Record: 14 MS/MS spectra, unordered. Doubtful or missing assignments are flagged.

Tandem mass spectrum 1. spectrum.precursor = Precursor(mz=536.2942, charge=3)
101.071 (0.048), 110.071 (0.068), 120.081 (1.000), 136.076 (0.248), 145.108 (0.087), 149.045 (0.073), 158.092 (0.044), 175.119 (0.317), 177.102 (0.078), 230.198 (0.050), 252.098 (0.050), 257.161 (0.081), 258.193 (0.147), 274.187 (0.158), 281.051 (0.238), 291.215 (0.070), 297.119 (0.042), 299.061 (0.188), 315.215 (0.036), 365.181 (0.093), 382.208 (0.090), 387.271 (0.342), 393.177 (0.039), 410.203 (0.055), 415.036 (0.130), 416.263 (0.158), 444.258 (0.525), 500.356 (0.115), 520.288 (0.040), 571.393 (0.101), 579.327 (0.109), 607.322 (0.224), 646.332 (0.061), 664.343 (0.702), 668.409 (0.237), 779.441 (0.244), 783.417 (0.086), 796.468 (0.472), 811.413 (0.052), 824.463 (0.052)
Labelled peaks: 175.119 y1 +R; 274.187 y2 +V; 387.271 y3 +L; 500.356 y4 +I; 571.393 y5 +A; 668.409 y6 +N[Ammonia-loss]; 796.468 y7 +Q; 258.193 b1 +[iTRAQ4plex]-L; 315.215 b2 +G; 444.258 b3 +E; 607.322 b4 +Y; 664.343 b5 +G; 811.413 b6 +F; 158.092 y1-NH3; 257.161 y2-NH3; 779.441 y7-NH3; 646.332 b5-H2O; 230.198 a1; 416.263 a3; 579.327 a4; 783.417 a6; 297.119 int QN[Ammonia-loss]A; 410.203 int QN[Ammonia-loss]AI; 101.071 immonium Q; 120.081 immonium F; 136.076 immonium Y; 145.108 whole tag
Ranking:
#1 [iTRAQ4plex]-LGEYGFQN[Ammonia-loss]AILVR, probability 35%
#2 [iTRAQ4plex]-LGEYGFQN[Ammonia-loss]ALIVR, probability 35%
#3 something unlisted, probability 30%
Neutral mass: 1605.861 Da

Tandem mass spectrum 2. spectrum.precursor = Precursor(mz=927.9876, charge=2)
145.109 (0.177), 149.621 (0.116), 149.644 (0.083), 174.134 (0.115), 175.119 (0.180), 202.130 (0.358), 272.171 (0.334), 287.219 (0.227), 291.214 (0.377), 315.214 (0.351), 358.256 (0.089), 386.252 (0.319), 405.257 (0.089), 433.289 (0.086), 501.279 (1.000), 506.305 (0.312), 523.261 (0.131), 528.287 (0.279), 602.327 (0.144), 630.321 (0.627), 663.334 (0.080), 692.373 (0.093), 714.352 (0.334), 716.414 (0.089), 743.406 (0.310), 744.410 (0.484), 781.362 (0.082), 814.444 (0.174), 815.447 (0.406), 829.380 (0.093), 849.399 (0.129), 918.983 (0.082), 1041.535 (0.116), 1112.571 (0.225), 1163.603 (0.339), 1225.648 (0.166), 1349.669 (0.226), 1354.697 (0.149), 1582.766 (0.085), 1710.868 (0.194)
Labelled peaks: 291.214 y1 +K[iTRAQ4plex]; 405.257 y2 +N; 506.305 y3 +T; 714.352 y5 +AD[Cation:Na]; 829.380 y6 +D; 1041.535 y8 +LV; 1112.571 y9 +A; 1225.648 y10 +L; 1354.697 y11 +E; 202.130 b1 +[iTRAQ4plex]-G; 315.214 b2 +L; 386.252 b3 +A; 501.279 b4 +D; 630.321 b5 +E; 743.406 b6 +L; 814.444 b7 +A; 1349.669 b12; 174.134 a1; 287.219 a2; 358.256 a3; 602.327 a5; 918.983 precursor-H2O 2+; 145.109 whole tag
Ranking:
#1 [iTRAQ4plex]-GLADELALVDADTNK[iTRAQ4plex] + a sodium ion in place of a proton (+21.982 Da) (site open), probability 90%
Neutral mass: 1853.961 Da

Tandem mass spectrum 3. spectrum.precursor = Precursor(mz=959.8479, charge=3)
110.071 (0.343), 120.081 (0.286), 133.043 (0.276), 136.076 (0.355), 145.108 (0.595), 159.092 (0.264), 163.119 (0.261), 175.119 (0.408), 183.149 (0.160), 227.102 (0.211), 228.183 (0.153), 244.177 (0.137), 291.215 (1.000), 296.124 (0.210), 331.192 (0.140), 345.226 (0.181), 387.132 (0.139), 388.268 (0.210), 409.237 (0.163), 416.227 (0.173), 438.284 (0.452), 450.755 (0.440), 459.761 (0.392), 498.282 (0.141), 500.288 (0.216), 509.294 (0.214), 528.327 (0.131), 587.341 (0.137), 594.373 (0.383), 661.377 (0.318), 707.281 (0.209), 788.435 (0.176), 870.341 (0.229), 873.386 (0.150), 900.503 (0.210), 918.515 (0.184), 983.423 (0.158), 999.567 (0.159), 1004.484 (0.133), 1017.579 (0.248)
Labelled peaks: 291.215 y1 +K[iTRAQ4plex]; 438.284 y2 +F; 594.373 y4 +GV; 661.377 b3 +[iTRAQ4plex]-K[iTRAQ4plex]ED; 331.192 b3 2+; 409.237 b5 2+ +VG; 918.515 b6 +T; 459.761 b6 2+; 1017.579 b7 +V; 509.294 b7 2+; 587.341 b9 2+ +VG; 900.503 b6-H2O; 450.755 b6-H2O 2+; 999.567 b7-H2O; 500.288 b7-H2O 2+; 120.081 immonium F; 133.043 immonium C(cam); 136.076 immonium Y; 145.108 whole tag
Ranking:
#1 [iTRAQ4plex]-K[iTRAQ4plex]EDVGTVVGIDLGTTYSC[Carbamidomethyl]VGVFK[iTRAQ4plex] at M+1, probability 90%
Modified residues: an iTRAQ 4-plex tag on the N-terminus, an iTRAQ 4-plex tag on K1, carbamidomethylation on C18 and an iTRAQ 4-plex tag on K23
Bond coverage: 8 of 22
Protein: Endoplasmic reticulum chaperone BiP (Hspa5, P20029)
Taxon: Mus musculus
Neutral mass: 2876.522 Da (M+1 peak)
Order not fixed by the main ion series: K1-D3, V4-G5, V8-G9, I10-V19, G20-V21

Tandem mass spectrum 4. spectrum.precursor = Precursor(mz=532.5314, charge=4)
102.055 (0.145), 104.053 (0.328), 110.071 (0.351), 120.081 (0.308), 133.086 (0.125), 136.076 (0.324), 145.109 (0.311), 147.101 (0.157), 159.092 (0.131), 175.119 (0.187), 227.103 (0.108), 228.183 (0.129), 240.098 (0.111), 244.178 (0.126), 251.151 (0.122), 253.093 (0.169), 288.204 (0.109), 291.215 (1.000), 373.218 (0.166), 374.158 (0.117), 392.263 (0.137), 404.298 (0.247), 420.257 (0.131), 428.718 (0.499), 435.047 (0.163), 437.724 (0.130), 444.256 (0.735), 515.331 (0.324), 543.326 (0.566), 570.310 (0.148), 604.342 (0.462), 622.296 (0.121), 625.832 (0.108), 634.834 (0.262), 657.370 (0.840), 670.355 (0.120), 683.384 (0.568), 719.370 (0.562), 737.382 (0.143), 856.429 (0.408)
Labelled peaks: none made
Ranking: none found
Neutral mass: 2126.096 Da

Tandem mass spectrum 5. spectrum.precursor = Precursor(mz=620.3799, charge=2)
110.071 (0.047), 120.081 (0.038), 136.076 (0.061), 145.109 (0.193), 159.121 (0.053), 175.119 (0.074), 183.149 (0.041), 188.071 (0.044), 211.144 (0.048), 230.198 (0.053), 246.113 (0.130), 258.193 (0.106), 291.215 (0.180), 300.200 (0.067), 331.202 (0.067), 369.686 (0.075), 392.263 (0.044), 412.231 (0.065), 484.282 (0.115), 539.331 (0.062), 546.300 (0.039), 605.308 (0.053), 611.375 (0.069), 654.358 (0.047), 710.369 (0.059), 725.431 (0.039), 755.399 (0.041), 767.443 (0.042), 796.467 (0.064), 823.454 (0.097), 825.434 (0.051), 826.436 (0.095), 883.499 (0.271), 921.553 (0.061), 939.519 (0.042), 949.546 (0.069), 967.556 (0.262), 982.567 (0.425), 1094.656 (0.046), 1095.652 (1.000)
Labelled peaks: 291.215 y1 +K[iTRAQ4plex]; 725.431 y5; 796.467 y6 +A; 883.499 y7 +S; 982.567 y8 +V; 258.193 b1 +[iTRAQ4plex]-L; 949.546 b8; 230.198 a1; 921.553 a8; 611.375 precursor-H2O 2+; 145.109 whole tag
Ranking:
#1 [iTRAQ4plex]-LVSALLGEK[iTRAQ4plex] with a sodium ion in place of a proton (+21.982 Da) (unlocalised), probability 90%
Neutral mass: 1238.745 Da

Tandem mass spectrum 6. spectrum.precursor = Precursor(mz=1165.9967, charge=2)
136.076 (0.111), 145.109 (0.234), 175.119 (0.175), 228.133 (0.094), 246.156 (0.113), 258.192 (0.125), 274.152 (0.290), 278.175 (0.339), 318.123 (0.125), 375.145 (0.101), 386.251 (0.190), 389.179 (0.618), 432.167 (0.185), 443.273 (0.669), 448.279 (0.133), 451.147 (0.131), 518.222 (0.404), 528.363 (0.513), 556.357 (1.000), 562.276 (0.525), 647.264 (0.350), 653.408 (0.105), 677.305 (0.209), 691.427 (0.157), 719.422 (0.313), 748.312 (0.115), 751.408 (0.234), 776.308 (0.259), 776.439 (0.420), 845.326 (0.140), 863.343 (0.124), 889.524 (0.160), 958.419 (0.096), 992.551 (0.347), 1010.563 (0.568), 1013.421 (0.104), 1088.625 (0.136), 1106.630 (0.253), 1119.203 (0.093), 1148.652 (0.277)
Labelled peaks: 175.119 y1 +R; 562.276 y5; 677.305 y6 +D; 274.152 b1 +[iTRAQ4plex]-E; 389.179 b2 +D; 518.222 b3 +E; 647.264 b4 +E; 776.308 b5 +E; 863.343 b6 +S; 318.123 y2-NH3; 375.145 y3-NH3; 432.167 y4-NH3; 845.326 b6-H2O; 958.419 b7-H2O; 246.156 a1; 748.312 a5; 228.133 int IGG; 451.147 int GYDD; 136.076 immonium Y; 145.109 whole tag
Ranking:
#1 [iTRAQ4plex]-EDEEESLNEVGYDDIGGC[Carbamidomethyl]R at M+1, probability 99%
Modified residues: an iTRAQ 4-plex tag on the N-terminus and carbamidomethylation on C18
Bond coverage: 9 of 18
Protein: Transitional endoplasmic reticulum ATPase (Vcp, Q01853)
Taxon: Mus musculus
Neutral mass: 2329.979 Da (M+1 peak)
Order not fixed by the main ion series: L7-D13, I15-C18

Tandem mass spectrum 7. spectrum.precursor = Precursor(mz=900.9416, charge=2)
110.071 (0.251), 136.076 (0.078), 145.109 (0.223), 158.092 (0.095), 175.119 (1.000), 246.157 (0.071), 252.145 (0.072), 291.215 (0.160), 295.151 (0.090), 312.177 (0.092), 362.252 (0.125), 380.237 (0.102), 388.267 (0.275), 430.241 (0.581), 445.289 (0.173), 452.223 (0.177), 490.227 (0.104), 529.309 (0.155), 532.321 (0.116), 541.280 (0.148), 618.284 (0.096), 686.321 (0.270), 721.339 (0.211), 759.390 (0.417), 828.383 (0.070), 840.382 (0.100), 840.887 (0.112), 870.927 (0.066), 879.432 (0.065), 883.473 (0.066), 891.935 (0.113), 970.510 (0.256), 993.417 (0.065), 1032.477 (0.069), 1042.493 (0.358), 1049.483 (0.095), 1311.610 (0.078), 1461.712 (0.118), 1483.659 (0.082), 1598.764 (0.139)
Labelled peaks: none made
Ranking: none found
Neutral mass: 1799.869 Da

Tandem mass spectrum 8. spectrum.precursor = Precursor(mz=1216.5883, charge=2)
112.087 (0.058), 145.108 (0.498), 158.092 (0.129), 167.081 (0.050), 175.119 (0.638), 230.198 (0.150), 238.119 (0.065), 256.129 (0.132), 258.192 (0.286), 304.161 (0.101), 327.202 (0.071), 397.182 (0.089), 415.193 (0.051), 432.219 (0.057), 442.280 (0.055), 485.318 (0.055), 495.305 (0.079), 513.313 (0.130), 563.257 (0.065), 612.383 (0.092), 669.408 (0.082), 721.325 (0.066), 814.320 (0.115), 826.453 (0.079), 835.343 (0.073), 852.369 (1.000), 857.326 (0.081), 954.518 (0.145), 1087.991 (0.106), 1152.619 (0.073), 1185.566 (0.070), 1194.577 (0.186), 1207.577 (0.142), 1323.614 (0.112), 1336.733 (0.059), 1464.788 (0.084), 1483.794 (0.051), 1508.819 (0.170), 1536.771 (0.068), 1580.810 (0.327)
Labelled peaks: 175.119 y1 +R; 304.161 y2 +E; 432.219 y3 +Q; 563.257 y4 +M; 721.325 y6 +GT; 852.369 y7 +M; 1087.991 y20 2+; 258.192 b1 +[iTRAQ4plex]-I; 442.280 b3 +PS; 513.313 b4 +A; 612.383 b5 +V; 669.408 b6 +G; 1580.810 b14; 158.092 y1-NH3; 415.193 y3-NH3; 835.343 y7-NH3; 495.305 b4-H2O; 230.198 a1; 485.318 a4; 1207.577 precursor-H2O 2+; 238.119 int PSA-H2O; 256.129 int PSA; 112.087 immonium R-NH3; 145.108 whole tag
Ranking:
#1 [iTRAQ4plex]-IPSAVGYQPTLATDMGTMQER + a sodium ion in place of a proton (+21.982 Da) (site open), probability 90%
Protein: ATP synthase F(1) complex catalytic subunit beta, mitochondrial (Atp5f1b, P56480)
Taxon: Mus musculus
Neutral mass: 2431.162 Da

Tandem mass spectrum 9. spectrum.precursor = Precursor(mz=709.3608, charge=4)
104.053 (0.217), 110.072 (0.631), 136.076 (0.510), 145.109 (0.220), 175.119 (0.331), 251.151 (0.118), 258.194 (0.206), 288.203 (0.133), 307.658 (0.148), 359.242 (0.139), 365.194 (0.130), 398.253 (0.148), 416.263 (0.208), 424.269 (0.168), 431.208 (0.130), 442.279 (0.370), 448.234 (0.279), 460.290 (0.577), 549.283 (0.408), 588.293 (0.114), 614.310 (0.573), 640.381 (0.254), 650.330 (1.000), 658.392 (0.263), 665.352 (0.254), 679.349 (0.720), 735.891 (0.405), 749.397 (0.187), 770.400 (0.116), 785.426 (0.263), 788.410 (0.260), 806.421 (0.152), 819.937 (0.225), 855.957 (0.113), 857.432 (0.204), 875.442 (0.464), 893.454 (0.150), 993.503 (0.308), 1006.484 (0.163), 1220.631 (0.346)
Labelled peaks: none made
Ranking: none found
Neutral mass: 2833.414 Da

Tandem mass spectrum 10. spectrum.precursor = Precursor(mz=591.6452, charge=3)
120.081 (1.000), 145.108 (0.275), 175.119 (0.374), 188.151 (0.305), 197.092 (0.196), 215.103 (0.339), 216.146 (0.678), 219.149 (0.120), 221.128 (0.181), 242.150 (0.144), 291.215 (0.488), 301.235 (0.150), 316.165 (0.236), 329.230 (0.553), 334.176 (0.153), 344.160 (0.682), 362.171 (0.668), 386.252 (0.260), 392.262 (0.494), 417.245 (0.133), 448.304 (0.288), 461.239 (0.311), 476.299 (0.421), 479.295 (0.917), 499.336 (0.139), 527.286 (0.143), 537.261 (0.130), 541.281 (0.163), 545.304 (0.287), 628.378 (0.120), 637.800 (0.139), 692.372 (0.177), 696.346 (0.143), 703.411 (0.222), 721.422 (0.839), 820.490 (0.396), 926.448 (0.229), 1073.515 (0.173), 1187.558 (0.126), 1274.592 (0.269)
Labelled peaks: 175.119 y1 +R; 417.245 y3 +IE; 545.304 y4 +Q; 692.372 y5 +F; 926.448 y7 +N[Ammonia-loss]H; 1073.515 y8 +F; 537.261 y8 2+; 1187.558 y9 +N; 1274.592 y10 +S; 637.800 y10 2+; 216.146 b1 +[iTRAQ4plex]-A; 329.230 b2 +L; 386.252 b3 +G; 499.336 b4 +I; 541.281 b9 2+; 188.151 a1; 301.235 a2; 242.150 int QI; 120.081 immonium F; 145.108 whole tag
Ranking:
#1 [iTRAQ4plex]-ALGISNFN[Ammonia-loss]HFQIER, probability 70%
#2 something unlisted, probability 30%
Neutral mass: 1771.914 Da

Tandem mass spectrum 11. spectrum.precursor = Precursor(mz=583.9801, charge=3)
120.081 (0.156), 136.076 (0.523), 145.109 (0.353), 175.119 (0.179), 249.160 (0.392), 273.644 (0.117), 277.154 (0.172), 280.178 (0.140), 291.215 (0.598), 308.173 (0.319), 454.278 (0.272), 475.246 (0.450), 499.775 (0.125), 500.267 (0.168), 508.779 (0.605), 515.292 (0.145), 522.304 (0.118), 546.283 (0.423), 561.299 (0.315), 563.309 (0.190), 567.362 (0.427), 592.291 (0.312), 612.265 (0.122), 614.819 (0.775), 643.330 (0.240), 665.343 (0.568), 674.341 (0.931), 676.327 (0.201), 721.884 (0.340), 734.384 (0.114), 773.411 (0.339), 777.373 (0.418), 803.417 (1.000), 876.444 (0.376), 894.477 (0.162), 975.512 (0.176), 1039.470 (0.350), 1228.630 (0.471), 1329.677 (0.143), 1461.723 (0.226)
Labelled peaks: none made
Ranking: none found
Neutral mass: 1748.918 Da

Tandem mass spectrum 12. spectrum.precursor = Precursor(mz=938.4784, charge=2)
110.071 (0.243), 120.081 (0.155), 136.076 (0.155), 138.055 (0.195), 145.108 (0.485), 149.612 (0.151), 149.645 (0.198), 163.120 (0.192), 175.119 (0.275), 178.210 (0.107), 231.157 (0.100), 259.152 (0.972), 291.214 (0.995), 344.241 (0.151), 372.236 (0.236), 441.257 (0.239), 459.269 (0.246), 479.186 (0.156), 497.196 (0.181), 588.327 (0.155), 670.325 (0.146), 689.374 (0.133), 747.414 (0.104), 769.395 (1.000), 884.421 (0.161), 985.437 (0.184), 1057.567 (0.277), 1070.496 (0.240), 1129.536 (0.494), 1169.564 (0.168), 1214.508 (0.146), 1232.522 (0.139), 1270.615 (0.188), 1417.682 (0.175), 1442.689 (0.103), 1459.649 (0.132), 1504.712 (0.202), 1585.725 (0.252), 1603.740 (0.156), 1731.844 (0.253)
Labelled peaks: 291.214 y1 +K[iTRAQ4plex]; 747.414 y6; 884.421 y7 +D[Cation:Na]; 1070.496 y8 +W; 1169.564 y9 +V; 1270.615 y10 +T; 1417.682 y11 +F; 1504.712 y12 +S; 259.152 b1 +[iTRAQ4plex]-N; 372.236 b2 +I; 459.269 b3 +S; 1129.536 b8; 1585.725 b13; 441.257 b3-H2O; 588.327 b4-H2O; 689.374 b5-H2O; 231.157 a1; 344.241 a2; 120.081 immonium F; 145.108 whole tag
Ranking:
#1 [iTRAQ4plex]-NISFTVWDVGGQDK[iTRAQ4plex] with a sodium ion in place of a proton (+21.982 Da) (unlocalised), probability 90%
Neutral mass: 1874.942 Da

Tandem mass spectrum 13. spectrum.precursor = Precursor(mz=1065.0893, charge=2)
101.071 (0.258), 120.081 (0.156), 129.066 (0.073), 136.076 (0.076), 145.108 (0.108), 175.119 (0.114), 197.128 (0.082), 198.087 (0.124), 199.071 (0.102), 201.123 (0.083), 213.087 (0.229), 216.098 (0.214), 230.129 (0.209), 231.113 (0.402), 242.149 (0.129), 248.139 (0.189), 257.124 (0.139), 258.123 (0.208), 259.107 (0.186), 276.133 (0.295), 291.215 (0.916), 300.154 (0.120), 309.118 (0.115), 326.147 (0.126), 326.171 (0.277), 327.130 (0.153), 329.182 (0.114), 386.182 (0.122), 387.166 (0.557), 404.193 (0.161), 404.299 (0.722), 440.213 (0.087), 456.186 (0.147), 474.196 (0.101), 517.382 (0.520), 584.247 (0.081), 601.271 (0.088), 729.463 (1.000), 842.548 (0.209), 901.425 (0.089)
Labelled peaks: 291.215 y1 +K[iTRAQ4plex]; 404.299 y2 +L; 517.382 y3 +I; 729.463 y5 +PD; 842.548 y6 +L; 276.133 b2 +QF; 404.193 b3 +Q; 258.123 b2-H2O; 259.107 b2-NH3; 386.182 b3-H2O; 387.166 b3-NH3; 474.196 b4-NH3; 601.271 b5-H2O; 101.071 a1; 248.139 a2; 198.087 int QS-H2O; 213.087 int PD; 216.098 int QS; 242.149 int QL; 257.124 int QQ; 300.154 int LAD; 326.171 int LPD; 329.182 int SQL; 120.081 immonium F; 145.108 whole tag
Ranking:
#1 QFQSQLADLQQLPDILK[iTRAQ4plex], probability 90%
Modified residues: an iTRAQ 4-plex tag on K17
Bond coverage: 7 of 16
Protein: Outer dense fiber protein 2 (Odf2, A3KGV1)
Taxon: Mus musculus
Neutral mass: 2128.164 Da
Order not fixed by the main ion series: Q1-F2, S4-Q11, P13-D14

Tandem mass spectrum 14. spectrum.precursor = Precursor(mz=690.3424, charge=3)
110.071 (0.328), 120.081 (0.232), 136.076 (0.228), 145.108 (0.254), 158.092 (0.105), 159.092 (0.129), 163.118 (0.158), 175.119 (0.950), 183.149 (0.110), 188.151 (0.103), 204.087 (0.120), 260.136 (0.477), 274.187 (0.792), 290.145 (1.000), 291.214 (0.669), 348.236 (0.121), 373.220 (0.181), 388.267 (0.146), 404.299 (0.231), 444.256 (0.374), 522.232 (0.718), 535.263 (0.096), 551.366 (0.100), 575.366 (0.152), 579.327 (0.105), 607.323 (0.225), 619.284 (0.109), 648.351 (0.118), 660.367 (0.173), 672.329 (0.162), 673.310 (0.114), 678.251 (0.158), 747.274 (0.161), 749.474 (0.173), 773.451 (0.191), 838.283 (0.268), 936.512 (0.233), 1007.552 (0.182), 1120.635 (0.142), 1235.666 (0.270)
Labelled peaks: 175.119 y1 +R; 260.136 b1 +[iTRAQ4plex]-D; 158.092 y1-NH3; 136.076 immonium Y; 145.108 whole tag
Ranking:
#1 [iTRAQ4plex]-DESSPYAAMLAAQDVAQR at M+2, probability 25%
#2 something unlisted, probability 75%
Neutral mass: 2068.005 Da (M+2 peak)

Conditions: The biological source of the sample is Mus musculus. Sample conditions: material: sperm; itraq mix: Cmtm4 knockout and wild type. Proteins were cut into peptides with trypsin. The instrument in this experiment was Q Exactive.